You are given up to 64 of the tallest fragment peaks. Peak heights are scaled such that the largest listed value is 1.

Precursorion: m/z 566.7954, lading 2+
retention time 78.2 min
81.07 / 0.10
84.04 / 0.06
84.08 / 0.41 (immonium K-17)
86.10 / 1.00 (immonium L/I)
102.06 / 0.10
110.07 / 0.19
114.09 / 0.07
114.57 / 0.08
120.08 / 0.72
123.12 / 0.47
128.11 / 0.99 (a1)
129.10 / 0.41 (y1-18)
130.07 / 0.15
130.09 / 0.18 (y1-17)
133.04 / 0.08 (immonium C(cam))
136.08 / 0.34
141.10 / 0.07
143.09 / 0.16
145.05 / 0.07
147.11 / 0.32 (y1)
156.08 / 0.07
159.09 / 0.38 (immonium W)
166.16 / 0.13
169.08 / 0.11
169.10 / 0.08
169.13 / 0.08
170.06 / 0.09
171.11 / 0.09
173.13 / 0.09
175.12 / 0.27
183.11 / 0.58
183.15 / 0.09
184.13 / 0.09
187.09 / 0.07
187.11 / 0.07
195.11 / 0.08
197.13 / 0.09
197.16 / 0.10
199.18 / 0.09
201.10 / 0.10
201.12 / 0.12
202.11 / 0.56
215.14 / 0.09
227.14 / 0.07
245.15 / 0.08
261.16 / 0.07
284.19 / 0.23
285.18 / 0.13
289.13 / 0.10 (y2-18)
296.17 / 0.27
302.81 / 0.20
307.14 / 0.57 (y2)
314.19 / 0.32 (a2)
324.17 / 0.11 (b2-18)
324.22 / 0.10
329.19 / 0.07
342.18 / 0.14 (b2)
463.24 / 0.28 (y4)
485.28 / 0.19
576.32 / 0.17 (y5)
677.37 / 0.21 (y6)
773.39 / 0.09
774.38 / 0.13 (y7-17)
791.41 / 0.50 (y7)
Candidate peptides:
- [+42.0106]-LWNTLGVC[+57.0215]K: 50%
Precursor neutral mass: 1131.576 Da

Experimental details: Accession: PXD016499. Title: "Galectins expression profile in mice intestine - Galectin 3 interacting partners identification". The sample is from Mus musculus. Sample details: strain: C57BL/6; material: jejunum enterocytes. enzyme=trypsin. Fragment ions were generated by HCD.